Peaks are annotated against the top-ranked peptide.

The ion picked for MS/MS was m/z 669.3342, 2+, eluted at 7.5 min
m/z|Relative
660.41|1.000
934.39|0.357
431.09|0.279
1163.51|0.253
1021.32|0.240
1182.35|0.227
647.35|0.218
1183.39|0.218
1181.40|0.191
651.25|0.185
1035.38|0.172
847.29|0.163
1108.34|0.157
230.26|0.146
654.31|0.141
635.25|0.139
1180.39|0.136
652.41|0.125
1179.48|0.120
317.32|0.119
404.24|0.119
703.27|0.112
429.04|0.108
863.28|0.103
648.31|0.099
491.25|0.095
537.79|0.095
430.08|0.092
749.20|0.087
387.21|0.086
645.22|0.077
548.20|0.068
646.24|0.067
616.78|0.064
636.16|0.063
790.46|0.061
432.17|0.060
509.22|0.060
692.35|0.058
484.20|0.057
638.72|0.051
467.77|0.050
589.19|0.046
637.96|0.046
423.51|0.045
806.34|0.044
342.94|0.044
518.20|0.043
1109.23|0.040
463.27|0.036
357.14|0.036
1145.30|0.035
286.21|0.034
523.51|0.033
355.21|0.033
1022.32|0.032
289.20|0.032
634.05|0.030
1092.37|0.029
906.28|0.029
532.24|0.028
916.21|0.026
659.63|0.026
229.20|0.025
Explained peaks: 660.41 is prec-H2O^2 | 934.39 is y12 | 1163.51 is b13 | 1021.32 is y13 | 1035.38 is b11 | 847.29 is y11 | 635.25 is b5 | 317.32 is b1 | 404.24 is y4 or b2 | 703.27 is y9 | 863.28 is b9 | 491.25 is b3 | 749.20 is b7 | 548.20 is b4 | 636.16 is b5 isotope | 790.46 is y10 | 692.35 is b6 | 589.19 is y7 | 806.34 is b8 | 463.27 is a3 | 1022.32 is y13 isotope | 289.20 is a1 | 1092.37 is b12 | 532.24 is y6 | 229.20 is y2-NH3
Best match: [TMT6plex]-SSSGSGGGGATGAR
ID confidence: 99%
Other contenders: none
Mods: a TMT 6/10/11-plex tag on the N-terminus | Molecular formula: C48[13C]4H89N18[15N]O22 | Calculated mass: 1336.6534 Da | Bonds covered: 12 of 13 | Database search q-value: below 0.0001 | Protein match: CUE domain-containing protein 1 (Cuedc1, Q8R3V6) | Position in protein: 8-21 | Organism: Mus musculus | Measured neutral mass: 1336.654 Da

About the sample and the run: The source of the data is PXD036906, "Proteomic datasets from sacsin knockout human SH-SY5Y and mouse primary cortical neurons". Sample source (organism): Mus musculus. Proteolysis was carried out with trypsin. Fragmentation by CID. Fragment masses are of low resolution, good to about 0.5 m/z.